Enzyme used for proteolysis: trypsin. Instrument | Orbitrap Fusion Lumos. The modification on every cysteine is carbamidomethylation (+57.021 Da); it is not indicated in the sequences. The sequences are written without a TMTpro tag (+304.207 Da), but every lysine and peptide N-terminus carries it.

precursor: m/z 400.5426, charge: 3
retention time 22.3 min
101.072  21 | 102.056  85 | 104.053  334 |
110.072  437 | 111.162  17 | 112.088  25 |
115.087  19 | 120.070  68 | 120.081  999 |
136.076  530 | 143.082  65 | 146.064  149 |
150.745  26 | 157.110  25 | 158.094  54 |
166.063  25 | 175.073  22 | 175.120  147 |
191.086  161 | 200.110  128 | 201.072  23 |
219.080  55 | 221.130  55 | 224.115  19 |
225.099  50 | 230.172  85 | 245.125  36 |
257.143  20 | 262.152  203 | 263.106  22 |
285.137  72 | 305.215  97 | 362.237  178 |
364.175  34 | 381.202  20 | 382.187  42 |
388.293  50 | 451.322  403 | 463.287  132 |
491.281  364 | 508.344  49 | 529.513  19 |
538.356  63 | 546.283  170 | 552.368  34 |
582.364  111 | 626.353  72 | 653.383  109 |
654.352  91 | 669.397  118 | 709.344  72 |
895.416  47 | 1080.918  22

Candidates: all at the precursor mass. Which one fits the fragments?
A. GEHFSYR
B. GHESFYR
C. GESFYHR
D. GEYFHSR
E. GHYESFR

D: GEYFHSR. Matching b and y ions: 4 for A, 2 for B, 4 for C, 8 for D and 2 for E.

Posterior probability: 0.99
Labelled peaks:
120.081: immonium F
136.076: immonium Y
110.072: immonium H
491.281: b_2
262.152: y_2
362.237: b_1
546.283: y_4
175.120: y_1
463.287: a_2
200.110: y_3(2+)
305.215: intact tag
654.352: b_3
102.056: immonium E
626.353: a_3
285.137: internal FH
709.344: y_5
158.094: y_1-NH3
225.099: internal HS
382.187: y_3-NH3
245.125: y_2-NH3
157.110: y_1-H2O
112.088: immonium R-NH3
381.202: y_3-H2O
257.143: internal FH-CO